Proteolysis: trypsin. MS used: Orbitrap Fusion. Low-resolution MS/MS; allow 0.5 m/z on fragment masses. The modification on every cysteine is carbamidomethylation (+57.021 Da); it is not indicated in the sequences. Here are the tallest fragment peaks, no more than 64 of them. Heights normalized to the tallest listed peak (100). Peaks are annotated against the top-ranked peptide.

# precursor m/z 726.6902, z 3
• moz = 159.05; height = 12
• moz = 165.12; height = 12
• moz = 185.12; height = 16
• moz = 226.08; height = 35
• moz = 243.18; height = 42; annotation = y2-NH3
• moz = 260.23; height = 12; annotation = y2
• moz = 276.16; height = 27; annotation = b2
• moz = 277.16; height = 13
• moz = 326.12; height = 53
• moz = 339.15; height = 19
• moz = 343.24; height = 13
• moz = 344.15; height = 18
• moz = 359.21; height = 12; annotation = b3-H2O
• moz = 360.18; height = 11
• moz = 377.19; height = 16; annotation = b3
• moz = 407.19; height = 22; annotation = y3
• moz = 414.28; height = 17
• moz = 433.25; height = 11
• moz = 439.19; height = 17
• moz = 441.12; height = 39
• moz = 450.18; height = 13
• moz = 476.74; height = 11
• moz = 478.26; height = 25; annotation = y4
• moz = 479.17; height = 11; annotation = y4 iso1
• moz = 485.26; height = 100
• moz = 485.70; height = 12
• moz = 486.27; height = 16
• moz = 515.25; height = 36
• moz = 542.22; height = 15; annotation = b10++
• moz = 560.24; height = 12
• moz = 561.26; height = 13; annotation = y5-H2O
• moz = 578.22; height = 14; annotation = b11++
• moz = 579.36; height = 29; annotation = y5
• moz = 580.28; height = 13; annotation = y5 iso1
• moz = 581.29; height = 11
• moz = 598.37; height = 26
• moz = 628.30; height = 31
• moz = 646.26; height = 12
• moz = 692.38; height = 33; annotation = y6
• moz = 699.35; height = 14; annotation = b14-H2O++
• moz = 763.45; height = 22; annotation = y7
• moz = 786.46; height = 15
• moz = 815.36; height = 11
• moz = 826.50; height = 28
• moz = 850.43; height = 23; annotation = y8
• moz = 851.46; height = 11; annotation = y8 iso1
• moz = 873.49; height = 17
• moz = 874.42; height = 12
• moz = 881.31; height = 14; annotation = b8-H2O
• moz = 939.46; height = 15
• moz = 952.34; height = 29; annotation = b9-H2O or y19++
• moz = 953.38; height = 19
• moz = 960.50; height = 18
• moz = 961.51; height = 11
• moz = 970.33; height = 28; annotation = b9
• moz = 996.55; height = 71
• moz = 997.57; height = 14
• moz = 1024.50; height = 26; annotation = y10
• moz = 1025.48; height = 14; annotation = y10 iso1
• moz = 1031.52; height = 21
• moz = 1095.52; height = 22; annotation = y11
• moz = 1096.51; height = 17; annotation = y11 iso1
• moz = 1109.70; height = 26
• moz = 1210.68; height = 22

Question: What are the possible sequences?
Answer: FQTFGCASAIASSSALTAM(+15.99)LK (confident, 99%)

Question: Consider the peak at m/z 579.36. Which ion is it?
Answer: For m/z 579.36, the assignment is y5: the last 5 residues (TAMLK), charge 1+.

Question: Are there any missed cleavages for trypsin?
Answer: Count: 0.

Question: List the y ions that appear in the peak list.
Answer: y2, y3, y4, y5, y6, y7, y8, y10 and y11.